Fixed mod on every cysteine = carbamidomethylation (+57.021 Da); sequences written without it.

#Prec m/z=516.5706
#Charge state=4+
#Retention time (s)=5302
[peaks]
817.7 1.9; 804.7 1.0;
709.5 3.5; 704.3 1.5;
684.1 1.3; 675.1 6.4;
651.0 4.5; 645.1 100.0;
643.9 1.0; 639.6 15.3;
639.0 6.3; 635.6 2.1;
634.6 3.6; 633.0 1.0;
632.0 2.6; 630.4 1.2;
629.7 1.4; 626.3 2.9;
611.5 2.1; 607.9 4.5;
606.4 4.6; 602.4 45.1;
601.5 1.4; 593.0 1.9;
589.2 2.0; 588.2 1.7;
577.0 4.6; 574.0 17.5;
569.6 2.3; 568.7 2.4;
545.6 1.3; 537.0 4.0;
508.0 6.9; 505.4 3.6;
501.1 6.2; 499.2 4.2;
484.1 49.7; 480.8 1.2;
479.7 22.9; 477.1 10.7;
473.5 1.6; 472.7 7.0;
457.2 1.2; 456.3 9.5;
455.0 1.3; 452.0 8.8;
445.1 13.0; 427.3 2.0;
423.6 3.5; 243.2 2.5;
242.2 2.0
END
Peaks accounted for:
| m/z | ion |
|---|---|
| 634.6 | b11(2+) |
| 602.4 | b16(3+) |
| 645.1 | b17(3+) +Q |
| 242.2 | y2-H2O |
| 243.2 | y2-NH3 |
Plausible peptides: {"GIKVERVEIKDVKLPVQL": 0.95}
Formula: C94H167N25O26; Explained intensity: 37%; Bonds covered: 3 of 17; Taxon: Homo sapiens; Residues the ladder does not order: G1-D11, V12-V16

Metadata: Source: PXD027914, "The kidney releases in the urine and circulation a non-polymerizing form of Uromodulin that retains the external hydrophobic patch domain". Sample origin: Homo sapiens. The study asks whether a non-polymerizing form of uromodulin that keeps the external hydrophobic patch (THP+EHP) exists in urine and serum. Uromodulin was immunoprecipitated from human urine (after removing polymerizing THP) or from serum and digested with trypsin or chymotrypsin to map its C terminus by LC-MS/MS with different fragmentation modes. Recorded for this sample: method: Orbitrap Fusion Lumos, chymotrypsin digest, CID. Peptides were generated by digestion with chymotrypsin. Tandem mass spectra were obtained by CID. Fragment tolerance: 0.5 m/z.